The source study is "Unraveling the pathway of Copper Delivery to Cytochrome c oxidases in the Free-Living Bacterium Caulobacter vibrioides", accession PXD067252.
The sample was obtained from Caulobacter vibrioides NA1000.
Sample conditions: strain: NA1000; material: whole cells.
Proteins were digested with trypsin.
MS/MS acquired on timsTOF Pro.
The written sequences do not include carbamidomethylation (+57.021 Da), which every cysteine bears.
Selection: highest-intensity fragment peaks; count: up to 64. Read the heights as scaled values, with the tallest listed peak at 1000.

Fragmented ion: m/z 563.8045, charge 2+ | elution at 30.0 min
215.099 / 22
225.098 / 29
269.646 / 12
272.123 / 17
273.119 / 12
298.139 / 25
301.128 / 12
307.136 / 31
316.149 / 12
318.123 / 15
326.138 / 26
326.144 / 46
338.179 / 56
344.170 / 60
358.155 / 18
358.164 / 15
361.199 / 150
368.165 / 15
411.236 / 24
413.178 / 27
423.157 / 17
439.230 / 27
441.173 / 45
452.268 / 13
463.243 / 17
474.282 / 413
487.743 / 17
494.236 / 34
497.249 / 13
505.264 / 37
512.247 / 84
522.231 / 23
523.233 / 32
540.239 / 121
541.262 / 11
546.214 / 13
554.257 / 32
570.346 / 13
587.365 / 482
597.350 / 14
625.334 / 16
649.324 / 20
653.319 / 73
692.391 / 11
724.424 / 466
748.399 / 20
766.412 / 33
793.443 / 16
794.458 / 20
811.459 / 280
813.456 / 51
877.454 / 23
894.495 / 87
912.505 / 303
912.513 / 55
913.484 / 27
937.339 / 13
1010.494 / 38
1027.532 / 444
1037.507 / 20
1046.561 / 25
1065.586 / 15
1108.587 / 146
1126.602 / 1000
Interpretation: VDTSHIIWR - very strong, 99%
Modified residues: none | Chemical formula: C51H79N15O14 | Matched intensity: 84% | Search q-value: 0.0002 | Organism: Caulobacter vibrioides | Neutral mass: 1125.594 Da | Termini: one end was not made by the enzyme | Order not shown by the fragments: W8-R9
Identified fragments:
  1126.60 precursor
  587.37 y4
  724.42 y5
  1027.53 y8
  474.28 y3
  912.51 y7
  811.46 y6
  361.20 y2
  540.24 b5
  894.50 y7-H2O
  512.25 a5
  653.32 b6
  344.17 y2-NH3
  338.18 SHI internal
  326.14 TSH internal
  441.17 DTSH internal
  1010.49 y8-NH3
  505.26 y8-H2O^2
  766.41 b7
  225.10 SH internal
  439.23 TSHI internal
  298.14 b3-H2O
  522.23 b5-H2O
  215.10 b2
  748.40 b7-H2O
  625.33 a6
  793.44 y6-H2O
  570.35 y4-NH3
  316.15 b3